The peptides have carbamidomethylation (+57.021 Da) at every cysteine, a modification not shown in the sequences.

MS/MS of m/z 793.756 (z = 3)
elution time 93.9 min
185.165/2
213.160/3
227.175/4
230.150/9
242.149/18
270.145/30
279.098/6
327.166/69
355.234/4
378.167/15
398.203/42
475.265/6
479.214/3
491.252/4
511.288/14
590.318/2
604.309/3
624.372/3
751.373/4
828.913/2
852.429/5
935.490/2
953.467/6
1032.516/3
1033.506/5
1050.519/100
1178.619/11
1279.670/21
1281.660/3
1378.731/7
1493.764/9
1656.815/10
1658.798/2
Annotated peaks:
ion	m/z
y4	475.265
y5 +E	604.309
y6 +F	751.373
y7 +T	852.429
y8 +T	953.467
y9 +P	1050.519
y10 +K	1178.619
y11 +T	1279.670
y12 +V	1378.731
y13 +D	1493.764
y14 +Y	1656.815
y14(2+)	828.913
b3 +[+27.9949]-GAL	270.145
b4 +G	327.166
b5 +A	398.203
b6 +L	511.288
b7 +L	624.372
y9-H2O	1032.516
y9-NH3	1033.506
a3	242.149
internal LV-CO	185.165
internal LV	213.160
internal LL	227.175
internal TK	230.150
internal YD	279.098
internal LGAL	355.234
internal VYD	378.167
internal YDVT	479.214
internal LVYD	491.252
Plausible peptides:
1. [+27.9949]-GALGALLVYDVTKPTTFENVSR [90%]
Calculated monoisotopic mass: 2378.2482 Da
Explained intensity: 98%
Backbone bonds with an ion: 16 of 21
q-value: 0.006
Order taken from the database: G1-L3, N19-R22

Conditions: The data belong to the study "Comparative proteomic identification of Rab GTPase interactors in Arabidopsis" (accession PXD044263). Organism of origin: Arabidopsis thaliana. Conditions of this sample: strain: Col-0; material: roots; treatment: naphthyl acetic acid; dose: 5 µM; time: 3 days after treatment (17 days growth); medium: 0.3x Murashige and Skoog, 1% sucrose, liquid; extract: anti-GFP co-immunoprecipitation of crosslinked microsomes. Cleavage enzyme: trypsin. Run on Q Exactive.